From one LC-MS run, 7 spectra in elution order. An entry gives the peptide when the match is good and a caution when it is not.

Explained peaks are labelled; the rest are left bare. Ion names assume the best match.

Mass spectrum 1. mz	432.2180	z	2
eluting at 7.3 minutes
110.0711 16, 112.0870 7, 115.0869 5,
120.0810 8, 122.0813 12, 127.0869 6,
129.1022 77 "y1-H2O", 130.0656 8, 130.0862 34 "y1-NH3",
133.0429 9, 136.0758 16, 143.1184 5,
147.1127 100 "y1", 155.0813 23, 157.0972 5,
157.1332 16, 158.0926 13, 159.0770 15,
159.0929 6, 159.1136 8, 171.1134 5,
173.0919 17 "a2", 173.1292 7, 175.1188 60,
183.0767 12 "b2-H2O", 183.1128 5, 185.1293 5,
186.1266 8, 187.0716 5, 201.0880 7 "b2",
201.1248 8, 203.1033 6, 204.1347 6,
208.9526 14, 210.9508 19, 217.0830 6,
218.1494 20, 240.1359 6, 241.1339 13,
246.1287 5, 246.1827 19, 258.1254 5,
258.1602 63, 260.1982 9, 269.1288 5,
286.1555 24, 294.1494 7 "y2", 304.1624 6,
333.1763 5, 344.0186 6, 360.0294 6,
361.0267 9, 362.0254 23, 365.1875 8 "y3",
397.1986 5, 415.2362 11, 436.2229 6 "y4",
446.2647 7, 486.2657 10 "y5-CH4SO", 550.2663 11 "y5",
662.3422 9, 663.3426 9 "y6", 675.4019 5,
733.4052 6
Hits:
  EAINAAM[+15.9949]K	strong, 95%
Calculated monoisotopic mass: 862.4219 Da | Bond coverage: 6 of 7 | Measured neutral mass: 862.421 Da

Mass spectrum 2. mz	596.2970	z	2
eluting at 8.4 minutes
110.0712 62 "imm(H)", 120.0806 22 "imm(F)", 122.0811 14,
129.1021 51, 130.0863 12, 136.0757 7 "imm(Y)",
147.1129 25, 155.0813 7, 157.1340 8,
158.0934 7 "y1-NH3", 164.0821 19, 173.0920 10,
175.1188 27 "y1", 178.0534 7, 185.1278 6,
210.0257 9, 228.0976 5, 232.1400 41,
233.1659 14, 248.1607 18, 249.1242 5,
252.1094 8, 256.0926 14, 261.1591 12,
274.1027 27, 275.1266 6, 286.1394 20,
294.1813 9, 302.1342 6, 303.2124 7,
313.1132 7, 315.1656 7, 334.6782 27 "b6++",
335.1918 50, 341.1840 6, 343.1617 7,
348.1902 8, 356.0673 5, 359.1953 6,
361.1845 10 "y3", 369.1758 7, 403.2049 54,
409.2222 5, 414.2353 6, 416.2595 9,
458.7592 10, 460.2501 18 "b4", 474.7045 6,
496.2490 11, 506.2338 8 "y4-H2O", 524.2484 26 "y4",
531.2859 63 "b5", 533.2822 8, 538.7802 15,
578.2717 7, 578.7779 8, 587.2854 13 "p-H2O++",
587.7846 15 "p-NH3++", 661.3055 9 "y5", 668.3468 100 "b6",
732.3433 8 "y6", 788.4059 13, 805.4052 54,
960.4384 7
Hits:
  KPFSAHYGER	weak, 40%
  another sequence or form	weak, 60%
Measured neutral mass: 1190.579 Da

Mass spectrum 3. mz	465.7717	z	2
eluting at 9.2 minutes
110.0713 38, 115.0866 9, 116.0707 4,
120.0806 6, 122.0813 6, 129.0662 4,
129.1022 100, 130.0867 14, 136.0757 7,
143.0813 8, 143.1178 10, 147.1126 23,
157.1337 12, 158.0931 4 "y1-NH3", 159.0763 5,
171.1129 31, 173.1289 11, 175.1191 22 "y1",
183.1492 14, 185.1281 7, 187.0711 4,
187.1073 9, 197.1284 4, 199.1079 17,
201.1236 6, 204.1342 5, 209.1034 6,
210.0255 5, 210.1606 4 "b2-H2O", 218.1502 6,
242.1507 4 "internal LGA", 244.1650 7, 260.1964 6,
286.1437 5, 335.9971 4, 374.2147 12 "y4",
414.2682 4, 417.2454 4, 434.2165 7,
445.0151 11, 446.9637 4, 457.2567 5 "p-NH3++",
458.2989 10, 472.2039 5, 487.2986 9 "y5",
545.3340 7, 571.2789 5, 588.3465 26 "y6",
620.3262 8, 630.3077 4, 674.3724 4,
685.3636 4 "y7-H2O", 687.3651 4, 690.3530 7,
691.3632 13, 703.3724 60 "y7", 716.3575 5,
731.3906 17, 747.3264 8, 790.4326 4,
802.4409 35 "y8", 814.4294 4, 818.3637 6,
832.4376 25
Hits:
  KVDTLGAAR	very strong, 99%
Calculated monoisotopic mass: 929.5294 Da | Bond coverage: 6 of 8 | Measured neutral mass: 929.529 Da

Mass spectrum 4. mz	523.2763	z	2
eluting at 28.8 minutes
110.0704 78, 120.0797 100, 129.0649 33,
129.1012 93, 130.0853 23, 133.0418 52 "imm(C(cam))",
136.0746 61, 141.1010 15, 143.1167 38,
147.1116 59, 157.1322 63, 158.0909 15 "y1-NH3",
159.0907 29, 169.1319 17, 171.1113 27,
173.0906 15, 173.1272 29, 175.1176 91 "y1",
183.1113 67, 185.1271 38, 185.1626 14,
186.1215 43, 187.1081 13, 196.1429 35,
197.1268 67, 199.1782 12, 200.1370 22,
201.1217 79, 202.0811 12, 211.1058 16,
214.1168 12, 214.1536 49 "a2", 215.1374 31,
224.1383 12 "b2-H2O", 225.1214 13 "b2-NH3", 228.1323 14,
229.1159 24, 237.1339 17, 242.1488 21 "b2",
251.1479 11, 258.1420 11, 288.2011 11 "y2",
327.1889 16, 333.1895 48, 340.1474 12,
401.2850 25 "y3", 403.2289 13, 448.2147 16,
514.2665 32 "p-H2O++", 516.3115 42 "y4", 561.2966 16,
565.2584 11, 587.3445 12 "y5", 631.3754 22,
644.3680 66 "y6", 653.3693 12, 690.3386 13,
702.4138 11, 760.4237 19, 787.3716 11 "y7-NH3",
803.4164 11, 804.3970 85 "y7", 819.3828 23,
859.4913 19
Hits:
  QIC[+57.0215]GADLLR	very strong, 99%
Calculated monoisotopic mass: 1044.5386 Da | Bond coverage: 7 of 8 | Measured neutral mass: 1044.538 Da

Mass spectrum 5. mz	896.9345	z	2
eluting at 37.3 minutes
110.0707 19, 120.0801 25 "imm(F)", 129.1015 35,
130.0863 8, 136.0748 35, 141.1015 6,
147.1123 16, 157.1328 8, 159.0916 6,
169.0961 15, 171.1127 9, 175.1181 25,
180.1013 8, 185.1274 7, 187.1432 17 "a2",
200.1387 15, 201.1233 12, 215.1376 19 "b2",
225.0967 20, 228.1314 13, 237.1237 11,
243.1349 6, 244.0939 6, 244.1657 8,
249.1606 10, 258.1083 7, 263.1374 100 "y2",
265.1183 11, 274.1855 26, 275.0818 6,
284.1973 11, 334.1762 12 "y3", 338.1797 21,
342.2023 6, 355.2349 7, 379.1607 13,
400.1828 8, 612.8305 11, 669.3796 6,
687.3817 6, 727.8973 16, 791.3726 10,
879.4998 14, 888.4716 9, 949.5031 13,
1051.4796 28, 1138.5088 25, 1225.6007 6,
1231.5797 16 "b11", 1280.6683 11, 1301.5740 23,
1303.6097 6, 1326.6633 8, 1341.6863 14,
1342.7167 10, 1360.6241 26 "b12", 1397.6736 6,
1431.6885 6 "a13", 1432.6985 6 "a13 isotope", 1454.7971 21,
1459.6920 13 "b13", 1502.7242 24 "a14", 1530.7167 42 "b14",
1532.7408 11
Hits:
  TIETLRAESDDEVAPF	strong, 85%
  another sequence or form	very weak, 15%
Calculated monoisotopic mass: 1791.8527 Da | Bond coverage: 5 of 15 | Measured neutral mass: 1791.854 Da

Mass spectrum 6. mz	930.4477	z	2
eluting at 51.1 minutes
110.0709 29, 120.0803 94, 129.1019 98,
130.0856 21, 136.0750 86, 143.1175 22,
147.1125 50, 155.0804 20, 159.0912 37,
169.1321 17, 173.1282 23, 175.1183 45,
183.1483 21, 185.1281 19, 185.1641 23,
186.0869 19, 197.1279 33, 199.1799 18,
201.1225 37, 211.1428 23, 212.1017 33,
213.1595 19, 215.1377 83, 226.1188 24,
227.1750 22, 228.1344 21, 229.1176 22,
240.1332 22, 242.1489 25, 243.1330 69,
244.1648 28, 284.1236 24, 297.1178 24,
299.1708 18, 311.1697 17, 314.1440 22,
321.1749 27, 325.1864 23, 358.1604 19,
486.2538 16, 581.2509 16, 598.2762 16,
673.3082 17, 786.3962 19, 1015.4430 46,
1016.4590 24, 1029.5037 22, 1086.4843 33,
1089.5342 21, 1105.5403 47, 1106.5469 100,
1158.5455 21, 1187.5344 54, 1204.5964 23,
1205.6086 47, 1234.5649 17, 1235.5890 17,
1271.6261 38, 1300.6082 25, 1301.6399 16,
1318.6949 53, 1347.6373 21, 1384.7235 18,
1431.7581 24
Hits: none found
Measured neutral mass: 1858.881 Da

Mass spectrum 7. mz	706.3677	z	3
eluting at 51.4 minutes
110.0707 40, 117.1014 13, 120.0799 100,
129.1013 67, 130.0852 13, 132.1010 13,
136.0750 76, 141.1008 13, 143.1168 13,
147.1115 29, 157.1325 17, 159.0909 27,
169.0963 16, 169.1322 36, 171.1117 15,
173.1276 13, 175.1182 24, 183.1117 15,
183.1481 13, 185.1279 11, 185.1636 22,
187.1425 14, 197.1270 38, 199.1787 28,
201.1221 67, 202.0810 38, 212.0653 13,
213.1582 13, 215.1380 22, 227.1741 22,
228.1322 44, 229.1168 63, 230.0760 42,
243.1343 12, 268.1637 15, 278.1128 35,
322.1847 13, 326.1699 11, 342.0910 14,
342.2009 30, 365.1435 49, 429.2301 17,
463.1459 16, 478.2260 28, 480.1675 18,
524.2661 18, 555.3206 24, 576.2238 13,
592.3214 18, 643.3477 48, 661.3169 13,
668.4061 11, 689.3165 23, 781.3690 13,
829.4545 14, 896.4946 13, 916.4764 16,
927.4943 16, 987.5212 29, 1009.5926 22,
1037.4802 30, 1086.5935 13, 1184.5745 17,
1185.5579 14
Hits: unidentified
Measured neutral mass: 2116.081 Da

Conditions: Conditions of this sample: organism: human gut metagenome; material: feces (ex vivo cultured gut microbiota). Proteins were digested with trypsin. Spectra from Orbitrap Exploris 480, fragmentation method HCD.